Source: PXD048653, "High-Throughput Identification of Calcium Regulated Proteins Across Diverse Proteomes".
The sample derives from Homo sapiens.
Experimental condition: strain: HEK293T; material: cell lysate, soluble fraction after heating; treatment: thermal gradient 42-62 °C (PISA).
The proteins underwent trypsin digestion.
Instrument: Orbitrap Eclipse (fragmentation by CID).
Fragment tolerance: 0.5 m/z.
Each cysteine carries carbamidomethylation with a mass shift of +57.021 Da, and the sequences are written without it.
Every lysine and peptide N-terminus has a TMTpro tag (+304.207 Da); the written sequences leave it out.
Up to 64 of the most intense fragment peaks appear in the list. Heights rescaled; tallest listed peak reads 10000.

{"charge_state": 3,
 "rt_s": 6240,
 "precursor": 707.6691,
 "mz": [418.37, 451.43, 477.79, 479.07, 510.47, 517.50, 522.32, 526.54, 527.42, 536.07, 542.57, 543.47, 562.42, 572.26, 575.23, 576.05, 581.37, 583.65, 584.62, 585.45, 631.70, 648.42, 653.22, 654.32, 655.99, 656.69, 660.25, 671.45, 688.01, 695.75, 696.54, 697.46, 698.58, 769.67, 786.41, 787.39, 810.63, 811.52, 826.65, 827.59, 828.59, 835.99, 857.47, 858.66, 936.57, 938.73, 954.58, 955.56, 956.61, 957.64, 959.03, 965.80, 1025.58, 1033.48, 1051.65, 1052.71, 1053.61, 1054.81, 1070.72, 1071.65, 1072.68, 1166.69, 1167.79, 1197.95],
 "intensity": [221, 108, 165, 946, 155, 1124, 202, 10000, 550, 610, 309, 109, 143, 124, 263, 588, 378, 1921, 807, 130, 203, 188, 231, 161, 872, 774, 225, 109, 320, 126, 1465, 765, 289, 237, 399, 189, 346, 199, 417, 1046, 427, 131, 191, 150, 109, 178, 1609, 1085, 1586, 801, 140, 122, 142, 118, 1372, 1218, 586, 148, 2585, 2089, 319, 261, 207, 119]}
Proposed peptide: LYDMENPPADEYFGR
Estimated probability: 99%
Molecular formula: C89[13C]7H138N20[15N]2O30S
Calculated mass: 2119.9845 Da
Precursor error: +0.4 ppm
Share of listed intensity explained: 70%
Backbone bonds with an ion: 9 of 14
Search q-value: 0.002
Protein: Lipoma-preferred partner (LPP, Q93052)
Residues: 401-415
Peak annotations:
526.54	y9^2+
1070.72	b6
1071.65	b6 isotope
583.65	y10^2+
954.58	y8
956.61	b5
696.54	b3
1051.65	y9
517.50	y9-18^2+
955.56	y8 isotope
827.59	b4
479.07	b5^2+
957.64	b5 isotope
697.46	b3 isotope
828.59	b4 isotope
786.41	y6
581.37	b2
418.37	b1
857.47	y7
787.39	y6 isotope